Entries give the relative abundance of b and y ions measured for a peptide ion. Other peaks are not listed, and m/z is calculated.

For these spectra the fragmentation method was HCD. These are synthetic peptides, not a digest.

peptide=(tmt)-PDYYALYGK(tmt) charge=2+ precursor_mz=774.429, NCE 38
327.223 (rel. 1) b1
376.276 (rel. 19) y1
433.297 (rel. 41) y2
442.250 (rel. 100) b2
596.361 (rel. 32) y3
605.313 (rel. 21) b3
709.445 (rel. 17) y4
768.377 (rel. 24) b4
780.482 (rel. 17) y5
839.414 (rel. 28) b5
943.545 (rel. 7) y6
952.498 (rel. 16) b6
1106.608 (rel. 10) y7
1115.561 (rel. 6) b7
1172.583 (rel. 2) b8
1221.635 (rel. 2) y8

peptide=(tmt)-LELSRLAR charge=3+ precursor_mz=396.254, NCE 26
175.119 (rel. 25) y1
180.124 (rel. 2) y3++
246.156 (rel. 15) y2
258.174 (rel. 3) y4++
301.690 (rel. 4) y5++
343.254 (rel. 20) b1
358.232 (rel. 100) y6++
359.240 (rel. 40) y3
414.761 (rel. 28) b5++
422.754 (rel. 8) y7++
471.303 (rel. 11) b6++
472.297 (rel. 99) b2
506.821 (rel. 35) b7++
672.413 (rel. 7) b4

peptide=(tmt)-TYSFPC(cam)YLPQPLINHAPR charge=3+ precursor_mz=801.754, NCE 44
175.119 (rel. 26) y1
272.172 (rel. 19) y2
297.659 (rel. 4) y5++
331.218 (rel. 31) b1
343.209 (rel. 13) y3
480.268 (rel. 14) y4
494.281 (rel. 38) b2
581.313 (rel. 100) b3
594.311 (rel. 14) y5
707.395 (rel. 10) y6
728.382 (rel. 92) b4
820.479 (rel. 8) y7
825.434 (rel. 5) b5
917.532 (rel. 45) y8
985.465 (rel. 26) b6
1045.590 (rel. 7) y9
1142.643 (rel. 35) y10
1148.528 (rel. 4) b7

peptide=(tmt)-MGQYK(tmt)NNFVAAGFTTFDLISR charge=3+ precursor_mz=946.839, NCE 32
175.119 (rel. 49) y1
262.151 (rel. 7) y2
361.211 (rel. 23) b1
375.235 (rel. 8) y3
418.232 (rel. 6) b2
488.319 (rel. 100) y4
533.810 (rel. 25) b5++
546.291 (rel. 15) b3
590.831 (rel. 25) b6++
647.853 (rel. 57) b7++
699.375 (rel. 5) y13++
721.387 (rel. 91) b8++
750.414 (rel. 10) y6
770.921 (rel. 78) b9++
806.440 (rel. 67) b10++
841.958 (rel. 35) b11++
851.462 (rel. 21) y7
870.469 (rel. 30) b12++
944.003 (rel. 18) b13++
952.510 (rel. 25) y8
994.527 (rel. 10) b14++
1065.581 (rel. 7) y17++
1066.612 (rel. 12) b5
1099.578 (rel. 12) y9
1156.600 (rel. 46) y10
1176.098 (rel. 31) b17++
1180.655 (rel. 7) b6
1227.637 (rel. 49) y11
1232.640 (rel. 10) b18++
1239.653 (rel. 12) y20++
1298.674 (rel. 76) y12
1332.698 (rel. 26) b20++
1397.742 (rel. 29) y13
1544.811 (rel. 9) y14
1658.854 (rel. 27) y15

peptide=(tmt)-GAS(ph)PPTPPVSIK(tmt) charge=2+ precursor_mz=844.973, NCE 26
287.192 (rel. 7) b1
358.229 (rel. 14) b2
376.276 (rel. 43) y1
435.287 (rel. 6) y6++
489.360 (rel. 12) y2
525.227 (rel. 22) b3
576.392 (rel. 17) y3
582.863 (rel. 13) y9++
772.513 (rel. 6) y5
820.380 (rel. 5) b6
869.566 (rel. 64) y6
970.613 (rel. 7) y7
1067.666 (rel. 9) y8
1164.719 (rel. 100) y9
1313.670 (rel. 3) b11

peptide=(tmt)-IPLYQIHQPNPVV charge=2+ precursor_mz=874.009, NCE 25
314.207 (rel. 49) y3
343.254 (rel. 100) b1
428.250 (rel. 4) y4
440.307 (rel. 1) b2
525.303 (rel. 81) y5
547.832 (rel. 14) b7++
553.391 (rel. 5) b3
611.861 (rel. 64) b8++
653.362 (rel. 11) y6
654.359 (rel. 4) y11++
660.387 (rel. 5) b9++
702.885 (rel. 2) y12++
716.454 (rel. 7) b4
717.409 (rel. 74) b10++
765.935 (rel. 13) b11++
790.421 (rel. 10) y7
815.469 (rel. 53) b12++
844.513 (rel. 15) b5
903.505 (rel. 2) y8
957.597 (rel. 20) b6
1094.656 (rel. 22) b7
1222.715 (rel. 58) b8
1404.763 (rel. 24) y12
1433.810 (rel. 4) b10

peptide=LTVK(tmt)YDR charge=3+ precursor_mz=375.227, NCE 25
175.119 (rel. 19) y1
215.139 (rel. 10) b2
290.146 (rel. 2) y2
405.737 (rel. 37) y4++
453.209 (rel. 13) y3
455.271 (rel. 100) y5++
505.795 (rel. 95) y6++

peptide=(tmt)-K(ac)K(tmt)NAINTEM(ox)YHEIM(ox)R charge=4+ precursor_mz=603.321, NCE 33
175.119 (rel. 23) y1
291.197 (rel. 2) b3+++
314.876 (rel. 11) b4+++
322.154 (rel. 4) y2
351.174 (rel. 45) y5++
352.571 (rel. 2) b5+++
379.270 (rel. 9) b2++
390.585 (rel. 5) b6+++
400.276 (rel. 6) b1
424.268 (rel. 18) b7+++
432.705 (rel. 17) y6++
435.238 (rel. 23) y3
436.292 (rel. 12) b3++
467.282 (rel. 2) b8+++
471.810 (rel. 41) b4++
506.223 (rel. 20) y7++
528.352 (rel. 63) b5++
564.281 (rel. 45) y4
585.374 (rel. 77) b6++
616.334 (rel. 24) b11+++
621.268 (rel. 3) y9++
635.898 (rel. 53) b7++
659.349 (rel. 32) b12+++
697.043 (rel. 8) b13+++
700.419 (rel. 100) b8++
746.055 (rel. 9) b14+++
773.937 (rel. 38) b9++
855.468 (rel. 17) b10++
864.403 (rel. 12) y6
1011.439 (rel. 5) y7